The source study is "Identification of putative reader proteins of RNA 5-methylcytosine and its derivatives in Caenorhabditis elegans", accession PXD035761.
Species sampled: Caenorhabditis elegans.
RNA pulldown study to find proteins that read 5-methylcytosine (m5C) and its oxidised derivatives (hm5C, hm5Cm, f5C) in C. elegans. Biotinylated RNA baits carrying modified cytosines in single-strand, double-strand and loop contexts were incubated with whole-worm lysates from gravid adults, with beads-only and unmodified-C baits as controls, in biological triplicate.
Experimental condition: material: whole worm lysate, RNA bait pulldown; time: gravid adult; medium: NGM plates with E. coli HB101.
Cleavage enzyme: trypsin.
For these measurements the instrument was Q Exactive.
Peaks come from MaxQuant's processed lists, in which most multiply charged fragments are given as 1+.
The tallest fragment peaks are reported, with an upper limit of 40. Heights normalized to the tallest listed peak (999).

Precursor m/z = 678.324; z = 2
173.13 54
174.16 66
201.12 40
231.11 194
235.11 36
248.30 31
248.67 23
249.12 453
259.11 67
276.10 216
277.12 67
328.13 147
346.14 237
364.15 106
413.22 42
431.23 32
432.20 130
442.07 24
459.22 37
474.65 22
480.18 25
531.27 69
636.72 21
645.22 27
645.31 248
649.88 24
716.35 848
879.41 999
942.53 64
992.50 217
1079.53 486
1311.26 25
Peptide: EFSLYANVRPC[+57.0215]
Confidence in the match: very high, 99%
Elemental formula: C60H90N16O18S
Monoisotopic mass: 1354.6340 Da
Taxon: Caenorhabditis elegans
Observed mass: 1354.633 Da
Termini: one end was not made by the enzyme
Residues the ladder does not order: E1-F2, P10-C11
Peak annotations: 173.13 SL-CO internal, 201.12 SL internal, 235.11 FS internal, 249.12 a2+, 259.11 b2-H2O+, 276.10 y2+, 277.12 b2+, 346.14 b3-H2O+, 364.15 b3+, 432.20 y3+, 459.22 b4-H2O+, 531.27 y4+, 645.31 y5+, 716.35 y6+, 879.41 y7+, 992.50 y8+, 1079.53 y9+